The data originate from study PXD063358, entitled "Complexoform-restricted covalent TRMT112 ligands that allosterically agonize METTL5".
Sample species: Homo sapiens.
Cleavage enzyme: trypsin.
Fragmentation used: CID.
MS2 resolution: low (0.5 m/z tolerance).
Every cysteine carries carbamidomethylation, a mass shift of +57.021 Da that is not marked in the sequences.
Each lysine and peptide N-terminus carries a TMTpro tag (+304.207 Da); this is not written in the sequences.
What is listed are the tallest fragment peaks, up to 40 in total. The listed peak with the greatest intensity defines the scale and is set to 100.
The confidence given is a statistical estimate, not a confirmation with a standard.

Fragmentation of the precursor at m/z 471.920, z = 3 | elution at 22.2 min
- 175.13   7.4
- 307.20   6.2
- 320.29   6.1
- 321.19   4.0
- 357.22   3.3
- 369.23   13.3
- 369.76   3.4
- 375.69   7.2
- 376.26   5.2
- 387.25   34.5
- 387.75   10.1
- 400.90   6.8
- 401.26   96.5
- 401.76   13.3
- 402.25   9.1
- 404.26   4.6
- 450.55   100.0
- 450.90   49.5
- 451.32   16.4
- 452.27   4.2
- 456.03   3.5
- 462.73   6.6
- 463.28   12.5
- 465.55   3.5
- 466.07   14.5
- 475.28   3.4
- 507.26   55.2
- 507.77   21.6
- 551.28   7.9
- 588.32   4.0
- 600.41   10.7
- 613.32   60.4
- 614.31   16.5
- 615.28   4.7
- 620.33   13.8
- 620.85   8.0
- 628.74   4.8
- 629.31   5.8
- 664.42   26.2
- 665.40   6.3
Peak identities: 175.13 -> y1, 307.20 -> y5²⁺, 375.69 -> y6²⁺, 401.26 -> y3, 404.26 -> b1, 466.07 -> precursor-H2O³⁺, 507.26 -> b6²⁺, 551.28 -> b2, 613.32 -> y5, 614.31 -> y5 M+1, 620.33 -> b8²⁺, 664.42 -> b3, 665.40 -> b3 M+1
Call: VM[+15.9949]IHPDPER
Probability: 0.99
Mods: oxidation on M2
Intensity explained: 47%
Backbone bonds with an ion: 6 of 8
Order taken from the database: P5-D6, P7-E8